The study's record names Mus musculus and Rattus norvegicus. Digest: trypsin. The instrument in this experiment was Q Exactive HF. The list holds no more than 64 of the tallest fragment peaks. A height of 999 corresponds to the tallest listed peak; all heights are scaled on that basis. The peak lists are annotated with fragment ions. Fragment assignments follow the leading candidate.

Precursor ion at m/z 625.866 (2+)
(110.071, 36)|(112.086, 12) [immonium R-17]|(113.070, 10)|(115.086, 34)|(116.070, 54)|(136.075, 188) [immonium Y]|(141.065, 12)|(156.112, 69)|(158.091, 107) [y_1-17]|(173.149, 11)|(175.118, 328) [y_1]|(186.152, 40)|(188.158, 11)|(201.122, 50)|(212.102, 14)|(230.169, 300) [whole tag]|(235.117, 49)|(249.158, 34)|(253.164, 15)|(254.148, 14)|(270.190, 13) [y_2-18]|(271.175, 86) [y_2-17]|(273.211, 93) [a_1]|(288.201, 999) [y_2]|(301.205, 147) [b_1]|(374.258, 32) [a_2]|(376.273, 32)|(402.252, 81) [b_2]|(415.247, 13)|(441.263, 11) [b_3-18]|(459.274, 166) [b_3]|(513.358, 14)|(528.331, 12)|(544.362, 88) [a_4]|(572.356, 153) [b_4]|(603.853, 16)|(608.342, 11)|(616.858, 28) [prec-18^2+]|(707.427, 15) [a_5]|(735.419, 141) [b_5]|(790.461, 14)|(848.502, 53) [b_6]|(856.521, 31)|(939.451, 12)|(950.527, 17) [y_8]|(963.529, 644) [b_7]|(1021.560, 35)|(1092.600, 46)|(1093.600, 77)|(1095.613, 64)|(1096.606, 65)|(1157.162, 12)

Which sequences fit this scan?
1. [TMT6plex]-ATGLYLDLR | 0.99

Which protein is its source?
EGF domain-specific O-linked N-acetylglucosamine transferase (Eogt, Q8BYW9, Mus musculus), residues 156 to 164; it is shared, with other genes numbering 1.

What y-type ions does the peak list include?
y1, y2 and y8.

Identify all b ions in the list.
b1, b2, b3, b4, b5, b6 and b7.

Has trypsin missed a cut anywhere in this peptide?
There are none.